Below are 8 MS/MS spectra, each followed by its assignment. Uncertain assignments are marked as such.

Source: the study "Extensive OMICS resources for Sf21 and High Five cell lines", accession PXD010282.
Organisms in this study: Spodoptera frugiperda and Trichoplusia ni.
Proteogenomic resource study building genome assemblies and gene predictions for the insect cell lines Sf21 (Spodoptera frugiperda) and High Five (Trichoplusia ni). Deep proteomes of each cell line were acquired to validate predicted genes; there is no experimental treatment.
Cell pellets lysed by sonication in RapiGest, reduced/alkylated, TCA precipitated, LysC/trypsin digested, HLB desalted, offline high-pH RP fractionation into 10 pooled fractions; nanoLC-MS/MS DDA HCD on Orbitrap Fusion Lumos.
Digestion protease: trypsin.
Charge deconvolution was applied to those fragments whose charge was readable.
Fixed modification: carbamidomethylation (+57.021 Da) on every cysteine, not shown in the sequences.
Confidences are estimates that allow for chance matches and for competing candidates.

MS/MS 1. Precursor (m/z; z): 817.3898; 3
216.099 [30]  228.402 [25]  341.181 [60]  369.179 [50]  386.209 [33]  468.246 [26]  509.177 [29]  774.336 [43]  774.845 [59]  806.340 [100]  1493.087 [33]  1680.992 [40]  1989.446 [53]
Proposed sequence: QSGIVLLQPHGM[Oxidation]EGM[Oxidation]GPEHSSAR
Chance of being right: 60%
Assigned peaks: y15++ 806.340 | b4-NH3 369.179 | y15-CH4SO++ 774.336 | b4 386.209 | b2 216.099 | b5-NH3 468.246

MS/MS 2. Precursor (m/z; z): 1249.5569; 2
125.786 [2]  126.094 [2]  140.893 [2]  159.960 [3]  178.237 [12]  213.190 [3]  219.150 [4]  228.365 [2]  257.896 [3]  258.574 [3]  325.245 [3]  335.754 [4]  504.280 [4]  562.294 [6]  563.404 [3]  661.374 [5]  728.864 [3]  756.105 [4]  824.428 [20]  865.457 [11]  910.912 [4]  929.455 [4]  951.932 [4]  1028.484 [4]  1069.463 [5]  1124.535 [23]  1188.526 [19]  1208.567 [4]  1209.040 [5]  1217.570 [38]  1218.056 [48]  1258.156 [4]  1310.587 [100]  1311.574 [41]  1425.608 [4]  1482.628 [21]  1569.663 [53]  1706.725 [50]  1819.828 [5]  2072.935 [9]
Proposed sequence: FVDGLM[Oxidation]IHSGDPCNDYVNTATR
Chance of being right: 90%
Assigned peaks: y11 1310.587 | y14 1569.663 | y15 1706.725 | b11-CH4SO 1124.535 | y13 1482.628 | y7 824.428 | b11 1188.526 | b8-CH4SO 865.457 | y5 562.294 | y16 1819.828 | y6 661.374 | y12 1425.608 | b8 929.455 | a2 219.150

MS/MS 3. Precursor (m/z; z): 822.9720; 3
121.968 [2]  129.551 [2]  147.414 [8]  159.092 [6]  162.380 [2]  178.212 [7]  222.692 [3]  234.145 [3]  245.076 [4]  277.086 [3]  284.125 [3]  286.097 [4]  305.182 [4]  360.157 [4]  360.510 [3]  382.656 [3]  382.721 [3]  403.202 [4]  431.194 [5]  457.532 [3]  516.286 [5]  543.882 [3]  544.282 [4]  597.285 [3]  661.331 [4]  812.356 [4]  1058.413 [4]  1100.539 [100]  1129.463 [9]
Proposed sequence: WQDEDESGDEM[Oxidation]ADMNDMFASK
Chance of being right: 85%
Assigned peaks: y10 1129.463 | W immonium 159.092 | y7 812.356 | y9 1058.413 | y3 305.182 | y2 234.145

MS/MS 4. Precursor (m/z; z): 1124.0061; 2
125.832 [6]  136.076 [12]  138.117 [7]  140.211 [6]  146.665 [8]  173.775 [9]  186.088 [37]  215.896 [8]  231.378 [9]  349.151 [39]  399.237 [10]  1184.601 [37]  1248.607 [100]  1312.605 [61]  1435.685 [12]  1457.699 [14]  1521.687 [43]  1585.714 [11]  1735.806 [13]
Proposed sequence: ANYVDVSGEPQFM[Oxidation]ETM[Oxidation]QLR
Chance of being right: 60%
Assigned peaks: y10-CH4SO 1248.607 | y10 1312.605 | b3 349.151 | b2 186.088 | y15-CH4SO 1735.806 | Y immonium 136.076 | y13 1585.714 | y3-NH3 399.237

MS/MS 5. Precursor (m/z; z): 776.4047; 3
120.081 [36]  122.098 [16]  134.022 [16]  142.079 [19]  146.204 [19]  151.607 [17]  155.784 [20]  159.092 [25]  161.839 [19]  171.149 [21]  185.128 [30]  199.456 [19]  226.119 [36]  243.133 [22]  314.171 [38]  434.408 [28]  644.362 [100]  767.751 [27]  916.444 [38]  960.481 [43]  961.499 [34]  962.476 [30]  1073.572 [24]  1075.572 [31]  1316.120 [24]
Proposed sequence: LAELVENM[Oxidation]PQILANMPEIASK
Chance of being right: 90%
Assigned peaks: y6 644.362 | y9 960.481 | b3 314.171 | b8 916.444 | b2 185.128 | y10 1073.572

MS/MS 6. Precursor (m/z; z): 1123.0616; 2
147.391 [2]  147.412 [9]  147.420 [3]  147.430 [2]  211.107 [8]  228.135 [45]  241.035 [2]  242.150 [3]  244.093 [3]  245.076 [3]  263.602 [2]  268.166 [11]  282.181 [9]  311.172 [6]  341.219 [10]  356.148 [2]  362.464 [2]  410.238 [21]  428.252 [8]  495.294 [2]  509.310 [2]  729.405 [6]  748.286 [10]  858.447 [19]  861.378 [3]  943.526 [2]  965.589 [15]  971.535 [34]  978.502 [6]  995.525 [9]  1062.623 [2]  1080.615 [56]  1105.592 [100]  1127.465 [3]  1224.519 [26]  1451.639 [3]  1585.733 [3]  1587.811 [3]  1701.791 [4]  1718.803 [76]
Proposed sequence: VQLSVPGILNPHELPEEMQD
Chance of being right: 90%
Assigned peaks: y15 1718.803 | b2 228.135 | y10 1224.519 | b4-H2O 410.238 | int(PGI) 268.166 | y6 748.286 | b3 341.219 | b2-NH3 211.107 | b4 428.252 | y15-NH3 1701.791 | y9 1127.465 | y2-H2O 244.093 | y12 1451.639 | y2-NH3 245.076 | y7 861.378 | int(QL) 242.150 | int(PGILN) 495.294 | b5-H2O 509.310 | int(PEE) 356.148

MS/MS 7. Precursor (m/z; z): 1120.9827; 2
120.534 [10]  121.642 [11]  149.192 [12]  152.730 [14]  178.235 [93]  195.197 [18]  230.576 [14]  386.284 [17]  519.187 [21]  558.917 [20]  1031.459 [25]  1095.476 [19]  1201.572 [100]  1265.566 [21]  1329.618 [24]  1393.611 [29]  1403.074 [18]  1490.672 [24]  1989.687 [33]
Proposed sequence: DM[Oxidation]QQETVQGLQIDDGGGM[Oxidation]MR
Chance of being right: 30%
Other contenders: DM[Oxidation]QQETVQGLQIDDGGGMM[Oxidation]R (30%)
Assigned peaks for the first candidate: y13 1393.611 | y10-CH4SO 1031.459 | y13-CH4SO 1329.618 | y12 1265.566 | b4 519.187 | y10 1095.476

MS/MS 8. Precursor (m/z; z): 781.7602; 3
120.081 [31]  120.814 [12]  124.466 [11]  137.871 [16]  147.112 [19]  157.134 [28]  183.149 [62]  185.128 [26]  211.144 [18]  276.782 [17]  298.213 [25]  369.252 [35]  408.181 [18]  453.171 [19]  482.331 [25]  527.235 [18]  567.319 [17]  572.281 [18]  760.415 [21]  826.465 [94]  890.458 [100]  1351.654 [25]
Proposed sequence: AIIAIITNPVNSM[Oxidation]VPIASEVM[Oxidation]K
Chance of being right: 90%
Assigned peaks: y8 890.458 | y8-CH4SO 826.465 | b4 369.252 | a2 157.134 | b2 185.128 | b3 298.213 | b5 482.331 | y1 147.112